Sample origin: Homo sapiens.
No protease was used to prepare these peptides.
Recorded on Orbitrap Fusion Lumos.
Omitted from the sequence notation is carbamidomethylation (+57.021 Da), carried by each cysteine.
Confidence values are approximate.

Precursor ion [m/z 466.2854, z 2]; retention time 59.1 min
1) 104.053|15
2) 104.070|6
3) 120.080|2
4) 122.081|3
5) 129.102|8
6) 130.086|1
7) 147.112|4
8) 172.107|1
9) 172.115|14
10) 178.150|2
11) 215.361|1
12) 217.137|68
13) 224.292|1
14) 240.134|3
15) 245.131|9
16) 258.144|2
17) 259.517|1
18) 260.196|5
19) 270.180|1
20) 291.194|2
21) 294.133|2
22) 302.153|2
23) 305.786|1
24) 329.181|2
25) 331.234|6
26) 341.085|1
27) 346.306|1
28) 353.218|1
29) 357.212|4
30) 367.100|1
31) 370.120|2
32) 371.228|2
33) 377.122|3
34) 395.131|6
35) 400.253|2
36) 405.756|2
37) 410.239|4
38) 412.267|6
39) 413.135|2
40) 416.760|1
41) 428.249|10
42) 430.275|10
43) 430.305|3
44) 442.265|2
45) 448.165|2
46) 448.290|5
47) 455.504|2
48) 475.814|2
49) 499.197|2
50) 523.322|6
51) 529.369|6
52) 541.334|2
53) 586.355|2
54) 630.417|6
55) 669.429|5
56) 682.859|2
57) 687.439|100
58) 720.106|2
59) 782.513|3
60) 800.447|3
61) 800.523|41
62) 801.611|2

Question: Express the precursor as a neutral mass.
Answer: The expression (m/z − 1.00728) × 2 evaluates to 930.556 Da.

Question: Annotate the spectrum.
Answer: 147.11 y1 | 260.20 y2 | 430.31 y4 | 529.37 y5 | 630.42 y6 | 687.44 y7 | 245.13 b2 | 302.15 b3 | 129.10 y1-H2O | 130.09 y1-NH3 | 669.43 y7-H2O | 217.14 a2 | 240.13 internal-GTV-H2O | 258.14 internal-GTV | 270.18 internal-VLG | 371.23 internal-GTVL | 104.05 imm. M

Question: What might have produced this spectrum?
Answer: IMGTVLGIK
Certainty: fairly high, 95%